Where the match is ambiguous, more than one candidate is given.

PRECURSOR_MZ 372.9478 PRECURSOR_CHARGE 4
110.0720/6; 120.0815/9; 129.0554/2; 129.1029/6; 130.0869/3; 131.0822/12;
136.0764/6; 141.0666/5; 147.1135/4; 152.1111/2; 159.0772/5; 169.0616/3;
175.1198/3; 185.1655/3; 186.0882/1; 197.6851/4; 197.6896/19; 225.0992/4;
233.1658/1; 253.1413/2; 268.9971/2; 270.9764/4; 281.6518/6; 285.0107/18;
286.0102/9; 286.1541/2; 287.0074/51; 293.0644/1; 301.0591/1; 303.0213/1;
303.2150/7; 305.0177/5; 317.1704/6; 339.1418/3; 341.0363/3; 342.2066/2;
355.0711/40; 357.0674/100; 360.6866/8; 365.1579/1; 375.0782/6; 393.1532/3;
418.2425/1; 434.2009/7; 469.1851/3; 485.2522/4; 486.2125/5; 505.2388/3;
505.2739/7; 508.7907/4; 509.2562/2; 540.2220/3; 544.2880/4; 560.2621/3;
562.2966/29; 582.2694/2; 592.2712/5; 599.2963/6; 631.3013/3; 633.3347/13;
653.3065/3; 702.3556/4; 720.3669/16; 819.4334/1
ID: ANSHFLVSAGSDRK
Match confidence: confident
Bonds covered: 9 of 13
Species: Homo sapiens
Peaks accounted for: 562.2966 [y5], 720.3669 [y7], 633.3347 [y6], 120.0815 [immonium F], 360.6866 [y7^2], 505.2739 [y4], 303.2150 [y2], 317.1704 [y6^2], 110.0720 [immonium H], 129.1029 [y1-18], 281.6518 [y5^2], 486.2125 [int(NSHF)], 485.2522 [int(SHFL)], 147.1135 [y1], 544.2880 [y5-18], 702.3556 [y7-18], 169.0616 [b2-17], 130.0869 [y1-17], 393.1532 [b4-17], 653.3065 [b6-17], 540.2220 [b5-17], 339.1418 [int(NSH)], 253.1413 [y4^2], 152.1111 [y2^2], 819.4334 [y8], 418.2425 [y3], 186.0882 [b2]

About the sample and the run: The sample comes from Homo sapiens. Sample conditions: strain: HEK293; material: cells; fraction: 14. The protease here was trypsin. Fragmentation by HCD.